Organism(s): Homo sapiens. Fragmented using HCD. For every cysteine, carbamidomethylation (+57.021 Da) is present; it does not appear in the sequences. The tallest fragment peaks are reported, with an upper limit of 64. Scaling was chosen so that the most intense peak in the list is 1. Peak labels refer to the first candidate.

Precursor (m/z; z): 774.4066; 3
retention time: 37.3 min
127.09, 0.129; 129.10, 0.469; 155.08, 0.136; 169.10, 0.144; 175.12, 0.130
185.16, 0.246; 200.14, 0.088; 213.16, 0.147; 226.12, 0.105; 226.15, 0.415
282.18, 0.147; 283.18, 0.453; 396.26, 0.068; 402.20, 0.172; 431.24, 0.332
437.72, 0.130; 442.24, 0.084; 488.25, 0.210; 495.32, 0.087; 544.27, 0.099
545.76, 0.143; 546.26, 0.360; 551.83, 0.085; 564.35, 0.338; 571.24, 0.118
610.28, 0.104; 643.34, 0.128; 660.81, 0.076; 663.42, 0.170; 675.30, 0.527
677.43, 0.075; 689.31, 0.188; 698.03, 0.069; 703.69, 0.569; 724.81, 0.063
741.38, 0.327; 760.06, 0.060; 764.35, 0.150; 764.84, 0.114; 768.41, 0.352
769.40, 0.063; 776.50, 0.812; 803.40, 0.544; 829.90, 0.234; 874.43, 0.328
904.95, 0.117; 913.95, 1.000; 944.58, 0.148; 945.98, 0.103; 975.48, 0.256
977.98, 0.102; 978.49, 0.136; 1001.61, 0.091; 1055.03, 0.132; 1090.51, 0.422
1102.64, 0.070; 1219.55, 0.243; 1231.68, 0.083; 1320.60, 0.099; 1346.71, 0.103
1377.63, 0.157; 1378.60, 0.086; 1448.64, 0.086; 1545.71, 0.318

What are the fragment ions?
y1 +R: 175.12
y4 +AAN: 431.24
y5 +D: 546.26
y6 +E: 675.30
y7 +K: 803.40
y7++: 402.20
y8 +A: 874.43
y8++: 437.72
y9 +T: 975.48
y9++: 488.25
y10 +D: 1090.51
y10++: 545.76
y11 +E: 1219.55
y11++: 610.28
y12 +T: 1320.60
y12++: 660.81
y13 +G: 1377.63
y13++: 689.31
y15 +PA: 1545.71
y16++ +L: 829.90
y18++ +PA: 913.95
y19++ +K: 977.98
y21++ +GP: 1055.03
y21+++: 703.69
y22+++ +L: 741.38
b2 +VL: 213.16
b5 +GPK: 495.32
b7 +PA: 663.42
b8 +L: 776.50
b10 +PA: 944.58
b11 +G: 1001.61
b12++ +T: 551.83
b14 +ED: 1346.71
b19++: 945.98
y15-H2O++: 764.35
y15-NH3++: 764.84
y18-H2O++: 904.95
a2: 185.16
precursor-H2O+++: 768.41
internal GP-CO: 127.09
internal GP: 155.08
internal PA: 169.10
internal AK: 200.14
internal PAG: 226.12
internal PK: 226.15
internal PAL: 282.18
internal GPK: 283.18
internal LGPK: 396.26
internal PAGTED: 571.24

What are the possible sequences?
VLGPKPALPAGTEDTAKEDAANR - confident, 99%